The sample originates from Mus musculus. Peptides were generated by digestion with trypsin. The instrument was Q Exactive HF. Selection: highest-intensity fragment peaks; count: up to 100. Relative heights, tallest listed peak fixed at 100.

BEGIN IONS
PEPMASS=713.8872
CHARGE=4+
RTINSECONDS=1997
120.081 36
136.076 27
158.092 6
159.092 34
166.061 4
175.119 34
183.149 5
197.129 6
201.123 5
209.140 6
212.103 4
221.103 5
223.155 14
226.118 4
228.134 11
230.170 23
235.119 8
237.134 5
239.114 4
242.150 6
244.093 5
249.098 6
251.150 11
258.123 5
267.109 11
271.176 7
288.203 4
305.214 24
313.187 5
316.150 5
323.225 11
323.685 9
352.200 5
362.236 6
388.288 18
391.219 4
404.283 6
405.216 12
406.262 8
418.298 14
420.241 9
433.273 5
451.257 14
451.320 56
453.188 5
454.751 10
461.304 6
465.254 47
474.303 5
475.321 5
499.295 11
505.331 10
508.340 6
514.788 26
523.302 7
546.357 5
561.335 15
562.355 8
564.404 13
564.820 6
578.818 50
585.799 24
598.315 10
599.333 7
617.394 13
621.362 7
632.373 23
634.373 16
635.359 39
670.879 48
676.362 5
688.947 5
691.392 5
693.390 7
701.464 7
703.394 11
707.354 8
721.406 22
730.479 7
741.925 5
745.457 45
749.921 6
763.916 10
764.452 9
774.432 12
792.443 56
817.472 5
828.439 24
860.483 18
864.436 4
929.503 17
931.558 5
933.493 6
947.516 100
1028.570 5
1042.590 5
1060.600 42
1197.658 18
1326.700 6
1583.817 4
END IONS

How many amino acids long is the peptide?
23 residues.

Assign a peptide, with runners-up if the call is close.
[+304.2071]-TVESAHVQLAWEHISDLASSVLR (secure)

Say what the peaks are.
175.119 y1, 288.203 y2, 474.303 y4, 561.335 y5, 632.373 y6, 745.457 y7, 860.483 y8, 947.516 y9, 1060.600 y10, 1197.658 y11, 599.333 y11(2+), 1326.700 y12, 1583.817 y14, 406.262 b1, 505.331 b2, 634.373 b3, 721.406 b4, 792.443 b5, 929.503 b6, 465.254 b6(2+), 1028.570 b7, 514.788 b7(2+), 578.818 b8(2+), 635.359 b9(2+), 670.879 b10(2+), 763.916 b11(2+), 828.439 b12(2+), 598.315 b13(3+), 158.092 y1-NH3, 271.176 y2-NH3, 1042.590 y10-H2O, 703.394 b4-H2O, 774.432 b5-H2O, 764.452 a5, 201.123 int. IS, 209.140 int. HV-CO, 223.155 int. HI-CO, 228.134 int. VQ, 237.134 int. HV, 239.114 int. EH-CO, 242.150 int. QL, 249.098 int. EH-H2O, 251.150 int. HI, 258.123 int. AW, 267.109 int. EH, 313.187 int. QLA, 316.150 int. VES, 453.188 int. WEH, 159.092 W immonium, 305.214 intact tag